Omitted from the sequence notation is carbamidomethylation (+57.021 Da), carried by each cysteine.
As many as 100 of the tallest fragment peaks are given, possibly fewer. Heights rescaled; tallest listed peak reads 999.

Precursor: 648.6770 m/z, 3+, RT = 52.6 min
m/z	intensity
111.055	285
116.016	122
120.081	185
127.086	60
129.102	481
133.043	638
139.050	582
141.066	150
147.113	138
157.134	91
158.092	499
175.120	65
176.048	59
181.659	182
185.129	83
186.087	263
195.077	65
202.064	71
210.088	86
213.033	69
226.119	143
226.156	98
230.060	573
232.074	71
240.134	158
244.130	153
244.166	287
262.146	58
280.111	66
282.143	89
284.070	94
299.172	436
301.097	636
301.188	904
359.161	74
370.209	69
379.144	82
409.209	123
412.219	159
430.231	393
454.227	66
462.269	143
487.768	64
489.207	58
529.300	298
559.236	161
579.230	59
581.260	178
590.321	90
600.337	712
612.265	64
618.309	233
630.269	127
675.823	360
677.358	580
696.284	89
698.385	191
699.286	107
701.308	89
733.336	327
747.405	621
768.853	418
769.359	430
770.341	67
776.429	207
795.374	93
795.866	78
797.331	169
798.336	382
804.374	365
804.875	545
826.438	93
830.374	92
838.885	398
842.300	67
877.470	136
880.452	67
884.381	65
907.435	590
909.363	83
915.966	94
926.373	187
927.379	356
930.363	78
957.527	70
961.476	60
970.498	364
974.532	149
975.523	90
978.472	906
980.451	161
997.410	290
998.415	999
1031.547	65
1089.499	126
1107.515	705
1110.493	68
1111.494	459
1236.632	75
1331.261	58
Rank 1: IAERLDQSGPTVSQTVSR - 0.90
Modifications: none; Elemental formula: C80H138N26O30; Calculated monoisotopic mass: 1943.0072 Da; Precursor error: +1.0 ppm; From protein: Iron-dependent repressor IdeR (ideR, P9WMH1); Position in protein: 30-47; Organism: Mycobacterium tuberculosis; Neutral mass: 1943.009 Da
Peak annotations: 677.358: y6, 158.092: y1-17, 430.231: y8-18^2, 970.498: b9, 776.429: y7, 698.385: b6, 974.532: y9, 462.269: y4, 877.470: y8, 915.966: y17^2, 826.438: b7, 157.134: a2, 590.321: y5, 185.129: b2, 880.452: y16^2, 175.120: y1, 1031.547: y10, 487.768: y9^2
Further peaks fit a co-eluting peptide: NALAETDGDFDK, charge 2, m/z 648.29; its peaks: 147.113: y1, 186.087: b2, 299.172: b3, 370.209: b4, 409.209: y3, 581.260: y5, 696.284: y6, 797.331: y7, 926.373: y8, 997.410: y9, 1110.493: y10

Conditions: Source species: Mycobacterium tuberculosis H37Rv. Digestion enzyme: trypsin. Instrument: Orbitrap Eclipse.